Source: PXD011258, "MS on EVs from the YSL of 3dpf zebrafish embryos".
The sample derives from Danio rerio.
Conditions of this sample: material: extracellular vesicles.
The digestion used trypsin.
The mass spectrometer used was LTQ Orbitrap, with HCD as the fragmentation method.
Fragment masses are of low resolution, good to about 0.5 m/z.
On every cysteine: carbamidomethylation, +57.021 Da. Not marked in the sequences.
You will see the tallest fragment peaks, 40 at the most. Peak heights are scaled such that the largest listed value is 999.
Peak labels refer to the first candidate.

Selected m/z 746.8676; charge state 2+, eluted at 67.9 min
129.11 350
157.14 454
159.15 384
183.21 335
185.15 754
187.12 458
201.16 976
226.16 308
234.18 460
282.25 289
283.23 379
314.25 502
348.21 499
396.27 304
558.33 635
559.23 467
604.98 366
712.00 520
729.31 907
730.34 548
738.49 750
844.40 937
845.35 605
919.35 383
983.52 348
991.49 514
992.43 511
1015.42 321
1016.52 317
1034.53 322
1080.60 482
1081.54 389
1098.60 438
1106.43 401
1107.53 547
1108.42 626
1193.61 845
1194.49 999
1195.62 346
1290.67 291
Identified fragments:
y1-H2O: 129.11
b2-H2O: 183.21
b2: 201.16
y2: 234.18
b3-H2O: 282.25
y3: 348.21
y5: 558.33
y7: 729.31
y7 iso1: 730.34
y8: 844.40
y8 iso1: 845.35
y9: 991.49
y10: 1106.43
y11: 1193.61
Suggested sequence: ISVSDFN(deam)GNPINSK - 0.85 or ISVSDFNGN(deam)PINSK - 0.10
Localization is not certain.
PTMs: deamidation on N7
Monoisotopic mass: 1491.7205 Da
Intensity explained: 41%
Measured neutral mass: 1491.721 Da
Stretches of unproven order: I1-S2, G8-N9, P10-I11, S13-K14